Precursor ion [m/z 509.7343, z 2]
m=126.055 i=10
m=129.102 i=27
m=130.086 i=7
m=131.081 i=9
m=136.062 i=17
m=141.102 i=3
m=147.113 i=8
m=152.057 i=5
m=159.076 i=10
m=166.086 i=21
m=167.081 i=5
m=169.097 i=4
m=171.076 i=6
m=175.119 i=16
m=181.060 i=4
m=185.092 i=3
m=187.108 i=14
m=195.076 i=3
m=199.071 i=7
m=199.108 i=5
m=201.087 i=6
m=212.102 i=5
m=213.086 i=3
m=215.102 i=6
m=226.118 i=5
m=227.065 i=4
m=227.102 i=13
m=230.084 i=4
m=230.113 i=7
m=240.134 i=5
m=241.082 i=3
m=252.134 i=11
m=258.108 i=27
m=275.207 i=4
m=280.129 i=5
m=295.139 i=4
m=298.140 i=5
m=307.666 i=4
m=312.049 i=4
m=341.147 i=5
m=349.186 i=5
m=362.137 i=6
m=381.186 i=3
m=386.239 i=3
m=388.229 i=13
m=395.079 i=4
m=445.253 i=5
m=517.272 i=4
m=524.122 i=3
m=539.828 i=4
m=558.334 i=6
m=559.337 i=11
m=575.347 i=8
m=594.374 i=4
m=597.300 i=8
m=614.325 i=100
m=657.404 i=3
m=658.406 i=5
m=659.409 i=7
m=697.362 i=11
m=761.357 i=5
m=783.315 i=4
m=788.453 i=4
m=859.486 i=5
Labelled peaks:
ion	m/z
y1	175.119
a2	230.113
b2	258.108
y5^2+	307.666
b3-CH4SO	341.147
y6-CH4SO^2+	349.186
y6^2+	381.186
y3	388.229
y4	517.272
y5-NH3	597.300
y5	614.325
y6-CH4SO	697.362
y6	761.357
Hits:
1. [+43.0058]-DVM[+15.9949]PEVNR [85%]
PTMs: carbamylation on the N-terminus and oxidation on M3
Share of listed intensity explained: 38%
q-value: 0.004
Order taken from the database: D1-V2, V6-N7

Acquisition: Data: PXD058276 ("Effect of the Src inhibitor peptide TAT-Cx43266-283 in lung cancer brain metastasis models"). The sample comes from Mus musculus. Sample details: extract: phosphopeptides (titanium dioxide enrichment). The protease used was trypsin. The mass spectrometer was Q Exactive.